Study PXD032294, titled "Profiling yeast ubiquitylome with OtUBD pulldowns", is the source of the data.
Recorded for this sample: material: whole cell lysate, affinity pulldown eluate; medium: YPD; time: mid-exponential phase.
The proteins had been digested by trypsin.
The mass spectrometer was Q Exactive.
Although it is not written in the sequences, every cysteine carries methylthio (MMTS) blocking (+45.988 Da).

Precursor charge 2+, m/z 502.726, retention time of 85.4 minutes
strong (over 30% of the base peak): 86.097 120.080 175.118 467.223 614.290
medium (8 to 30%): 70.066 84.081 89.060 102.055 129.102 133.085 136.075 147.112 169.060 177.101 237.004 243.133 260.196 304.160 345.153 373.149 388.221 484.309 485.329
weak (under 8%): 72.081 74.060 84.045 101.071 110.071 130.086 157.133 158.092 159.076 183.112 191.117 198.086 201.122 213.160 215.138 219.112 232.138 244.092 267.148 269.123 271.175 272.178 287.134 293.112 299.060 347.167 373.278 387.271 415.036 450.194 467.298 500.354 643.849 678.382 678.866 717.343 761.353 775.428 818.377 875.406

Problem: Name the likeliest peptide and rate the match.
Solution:
1) EGGFFYER [99%]

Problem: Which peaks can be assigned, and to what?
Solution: 175.118 y1, 304.160 y2, 467.223 y3, 614.290 y4, 761.353 y5, 818.377 y6, 875.406 y7, 244.092 b3, 158.092 y1-NH3, 287.134 y2-NH3, 450.194 y3-NH3, 169.060 b2-H2O, 373.149 b4-H2O, 102.055 a1, 159.076 a2, 293.112 internal-YE, 84.045 imm E-H2O, 120.080 imm F, 136.075 imm Y

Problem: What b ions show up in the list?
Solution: b3.

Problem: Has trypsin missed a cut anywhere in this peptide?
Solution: Missed cleavages: none.

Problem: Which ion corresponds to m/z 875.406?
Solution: The peak at m/z 875.406 is the ion y7, which here means the last 7 residues (GGFFYER), charge 1+.